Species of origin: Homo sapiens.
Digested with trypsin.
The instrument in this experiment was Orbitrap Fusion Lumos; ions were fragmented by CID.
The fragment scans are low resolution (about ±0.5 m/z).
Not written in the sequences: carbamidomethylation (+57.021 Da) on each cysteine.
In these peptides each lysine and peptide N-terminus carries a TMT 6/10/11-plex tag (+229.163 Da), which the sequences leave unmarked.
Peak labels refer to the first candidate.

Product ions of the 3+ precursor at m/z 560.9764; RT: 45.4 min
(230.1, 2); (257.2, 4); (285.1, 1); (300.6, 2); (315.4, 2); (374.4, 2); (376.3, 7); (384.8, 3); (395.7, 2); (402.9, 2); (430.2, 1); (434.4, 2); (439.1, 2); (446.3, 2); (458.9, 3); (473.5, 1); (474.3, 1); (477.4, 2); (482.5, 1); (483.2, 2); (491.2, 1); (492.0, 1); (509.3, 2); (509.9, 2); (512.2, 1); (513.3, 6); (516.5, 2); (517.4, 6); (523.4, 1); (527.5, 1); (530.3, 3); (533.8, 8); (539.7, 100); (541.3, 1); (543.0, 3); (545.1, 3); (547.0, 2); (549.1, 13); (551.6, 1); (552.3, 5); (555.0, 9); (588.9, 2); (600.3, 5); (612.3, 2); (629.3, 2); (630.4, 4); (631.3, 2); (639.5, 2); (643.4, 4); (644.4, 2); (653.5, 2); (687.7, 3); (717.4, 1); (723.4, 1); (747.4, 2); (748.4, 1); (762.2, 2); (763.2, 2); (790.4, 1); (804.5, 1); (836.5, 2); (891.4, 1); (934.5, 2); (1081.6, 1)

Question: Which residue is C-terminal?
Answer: Lysine [K].

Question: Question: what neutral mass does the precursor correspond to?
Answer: 1679.907 Da, obtained as 3 × (m/z − 1.00728).

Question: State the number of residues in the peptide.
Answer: 11 residues.

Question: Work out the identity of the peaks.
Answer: {"376.3": "y1 +K", "257.2": "y2++ +H", "600.3": "y3 +S", "300.6": "y3++", "374.4": "y4++ +F", "530.3": "b3 +NSV", "643.4": "b4 +L", "395.7": "b5++ +M(ox)", "934.5": "b7 +SG", "458.9": "b7-H2O++", "555.0": "p-H2O+++", "644.4": "b4 iso1"}

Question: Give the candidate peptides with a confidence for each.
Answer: NSVLM(ox)SGFSHK [99%]